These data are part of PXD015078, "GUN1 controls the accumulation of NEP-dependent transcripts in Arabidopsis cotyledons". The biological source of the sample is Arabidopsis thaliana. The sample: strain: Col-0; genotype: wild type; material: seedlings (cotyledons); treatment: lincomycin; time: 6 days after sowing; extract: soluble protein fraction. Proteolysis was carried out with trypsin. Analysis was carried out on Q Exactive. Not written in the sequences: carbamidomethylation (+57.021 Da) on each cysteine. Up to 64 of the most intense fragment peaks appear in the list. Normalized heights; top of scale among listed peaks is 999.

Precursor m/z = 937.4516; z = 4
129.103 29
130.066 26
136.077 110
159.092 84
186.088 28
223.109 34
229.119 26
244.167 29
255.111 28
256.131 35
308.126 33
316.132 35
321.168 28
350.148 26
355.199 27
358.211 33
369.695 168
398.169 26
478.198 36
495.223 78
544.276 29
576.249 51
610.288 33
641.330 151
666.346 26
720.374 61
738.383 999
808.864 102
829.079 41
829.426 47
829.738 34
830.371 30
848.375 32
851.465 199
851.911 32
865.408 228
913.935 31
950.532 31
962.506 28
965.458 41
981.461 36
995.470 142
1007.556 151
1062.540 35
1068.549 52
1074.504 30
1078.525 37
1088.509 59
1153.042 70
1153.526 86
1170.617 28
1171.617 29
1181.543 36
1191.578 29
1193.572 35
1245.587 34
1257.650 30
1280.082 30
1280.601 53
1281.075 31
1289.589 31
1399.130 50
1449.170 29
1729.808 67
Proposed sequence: APGETCHIVIDHDGNLPYWEGQSYGVIPPGENPK [99%]
Mods: only the fixed ones | Calculated monoisotopic mass: 3745.7471 Da | Error: +8.0 ppm | Share of listed intensity explained: 76% | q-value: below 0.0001 | Measured neutral mass: 3745.777 Da | Residues whose order the peaks leave open: A1-V9, I10-D11, H12-N15, E20-G21, G30-E31, P33-K34
Ions assigned: y(7) 738.38 | b(16)^2+ 865.41 | y(8) 851.47 | y(7)^2+ 369.70 | y(10) 1007.56 | y(6) 641.33 | b(18)^2+ 995.47 | Y immonium 136.08 | b(15)^2+ 808.86 | W immonium 159.09 | internal PPGEN 495.22 | b(16) 1729.81 | y(7)-18 720.37 | b(19)^2+ 1088.51 | internal PYWE 576.25 | b(25)^2+ 1399.13 | b(9) 965.46 | b(21)^2+ 1181.54 | internal WE 316.13 | b(11) 1193.57 | y(3) 358.21 | internal SYG 308.13 | b(8)-18 848.38 | y(9) 950.53 | b(17)^2+ 913.94 | y(12) 1257.65 | b(23)-18^2+ 1280.08 | y(5) 544.28 | y(1)-18 129.10 | y(2) 244.17 | y(11) isotope 1171.62 | internal GQ 186.09 | y(6)^2+ 321.17 | y(11) 1170.62 | internal PGEN 398.17 | internal ID 229.12